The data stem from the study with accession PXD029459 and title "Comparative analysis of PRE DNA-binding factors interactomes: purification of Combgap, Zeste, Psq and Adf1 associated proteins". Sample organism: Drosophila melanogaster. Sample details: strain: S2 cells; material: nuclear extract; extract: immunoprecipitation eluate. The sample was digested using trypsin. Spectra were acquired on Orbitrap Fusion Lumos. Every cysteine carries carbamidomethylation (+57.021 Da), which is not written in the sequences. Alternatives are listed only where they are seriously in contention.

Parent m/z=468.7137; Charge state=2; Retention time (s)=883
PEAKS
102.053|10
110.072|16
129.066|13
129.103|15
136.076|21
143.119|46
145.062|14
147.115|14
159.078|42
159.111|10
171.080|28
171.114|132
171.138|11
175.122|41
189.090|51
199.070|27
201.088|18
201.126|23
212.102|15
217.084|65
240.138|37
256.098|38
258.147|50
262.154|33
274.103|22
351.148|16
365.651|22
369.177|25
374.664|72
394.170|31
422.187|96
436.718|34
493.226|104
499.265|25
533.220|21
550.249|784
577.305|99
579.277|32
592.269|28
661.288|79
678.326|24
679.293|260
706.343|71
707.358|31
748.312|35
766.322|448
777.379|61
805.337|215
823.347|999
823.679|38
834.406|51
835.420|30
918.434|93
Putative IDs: {"LGSEGACSR": "very strong"}
Modifications: only the fixed ones
Chemical formula: C35H61N13O15S
Calculated monoisotopic mass: 935.4131 Da
Precursor error: -0.2 ppm
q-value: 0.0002
Neutral mass: 935.413 Da
Fragment ions: 175.122 y1 | 262.154 y2 | 422.187 y3 | 493.226 y4 | 550.249 y5 | 679.293 y6 | 766.322 y7 | 823.347 y8 | 171.114 b2 | 258.147 b3 | 533.220 y5-17 | 661.288 y6-18 | 748.312 y7-18 | 374.664 y7-18(2+) | 805.337 y8-18 | 240.138 b3-18 | 369.177 b4-18 | 143.119 a2 | 129.066 int(GA) | 145.062 int(GS) | 189.090 int(SE-28) | 217.084 int(SE)